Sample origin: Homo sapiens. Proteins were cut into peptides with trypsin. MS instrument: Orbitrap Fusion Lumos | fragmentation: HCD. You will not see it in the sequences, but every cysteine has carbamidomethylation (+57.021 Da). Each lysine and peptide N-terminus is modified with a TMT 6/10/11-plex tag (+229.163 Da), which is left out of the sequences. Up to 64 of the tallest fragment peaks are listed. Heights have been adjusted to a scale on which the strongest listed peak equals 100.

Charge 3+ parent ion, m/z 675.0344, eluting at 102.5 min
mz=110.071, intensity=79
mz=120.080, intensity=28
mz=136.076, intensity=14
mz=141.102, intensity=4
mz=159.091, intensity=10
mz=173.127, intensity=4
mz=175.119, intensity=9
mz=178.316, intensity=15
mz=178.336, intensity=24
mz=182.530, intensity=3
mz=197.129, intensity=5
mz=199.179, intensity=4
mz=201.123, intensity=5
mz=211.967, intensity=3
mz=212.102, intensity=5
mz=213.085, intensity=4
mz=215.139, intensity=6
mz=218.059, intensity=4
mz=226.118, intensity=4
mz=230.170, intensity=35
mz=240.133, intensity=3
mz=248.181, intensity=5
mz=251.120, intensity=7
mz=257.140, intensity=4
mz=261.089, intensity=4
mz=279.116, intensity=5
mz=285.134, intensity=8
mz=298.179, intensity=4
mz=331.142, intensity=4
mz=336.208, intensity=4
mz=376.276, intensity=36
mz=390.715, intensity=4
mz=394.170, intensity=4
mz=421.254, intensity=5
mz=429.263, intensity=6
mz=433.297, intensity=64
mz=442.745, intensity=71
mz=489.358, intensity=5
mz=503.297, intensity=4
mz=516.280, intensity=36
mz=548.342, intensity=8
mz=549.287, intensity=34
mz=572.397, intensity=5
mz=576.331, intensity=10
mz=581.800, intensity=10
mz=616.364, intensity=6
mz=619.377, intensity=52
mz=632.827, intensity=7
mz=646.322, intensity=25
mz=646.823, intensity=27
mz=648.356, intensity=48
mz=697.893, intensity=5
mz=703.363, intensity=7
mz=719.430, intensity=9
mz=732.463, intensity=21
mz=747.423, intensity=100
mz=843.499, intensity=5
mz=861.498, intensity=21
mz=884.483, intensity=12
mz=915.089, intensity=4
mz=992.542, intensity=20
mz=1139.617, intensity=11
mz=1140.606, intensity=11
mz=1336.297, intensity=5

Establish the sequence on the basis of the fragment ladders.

The precursor appears at m/z 675.0344 with charge 3+; its neutral mass is 2022.081 Da.

With water plus a proton (19.018) as the starting point, the y ladder from the C-terminus reads:
y1 376.276: +357.258 = K(+229.16)
y2 433.297: +57.021 = G
y3 619.377: +186.080 = W
y4 732.463: +113.086 = L/I
y5 861.498: +129.035 = E
y6 992.542: +131.044 = M
y7 1139.617: +147.075 = F
Mass difference, last y ion to MH+: 883.47 = a stretch of undetermined residues

b series, N-terminal end first, starting from the mass of a proton (1.007):
b(n) 549.287: +548.280 = a stretch of undetermined residues
b(n) 648.356: +99.069 = V
b(n) 747.423: +99.067 = V
b(n) 884.483: +137.060 = H

Combined: <548.280>VVHFMELWGK. These steps give only the mass of each gap. L stands for leucine or isoleucine, which have the same mass.

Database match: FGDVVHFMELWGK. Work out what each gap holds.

- [TMT6plex]-FGD: calculated 548.280, observed 548.280
Total: 2022.080 Da calculated, 2022.081 Da from the precursor.

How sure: 99%
Assignments:
* 376.276 = y(1)+
* 433.297 = y(2)+
* 619.377 = y(3)+
* 732.463 = y(4)+
* 861.498 = y(5)+
* 992.542 = y(6)+
* 1139.617 = y(7)+
* 549.287 = b(3)+
* 648.356 = b(4)+
* 747.423 = b(5)+
* 884.483 = b(6)+
* 442.745 = b(6)++
* 516.280 = b(7)++
* 581.800 = b(8)++
* 646.322 = b(9)++
* 843.499 = y(5)-H2O+
* 719.430 = a(5)+
* 251.120 = FM-CO internal
* 257.140 = HF-CO internal
* 261.089 = ME internal
* 279.116 = FM internal
* 285.134 = HF internal
* 110.071 = imm(H)
* 120.080 = imm(F)
* 159.091 = imm(W)
* 230.170 = intact tag
* 646.823 = b(9)++ isotope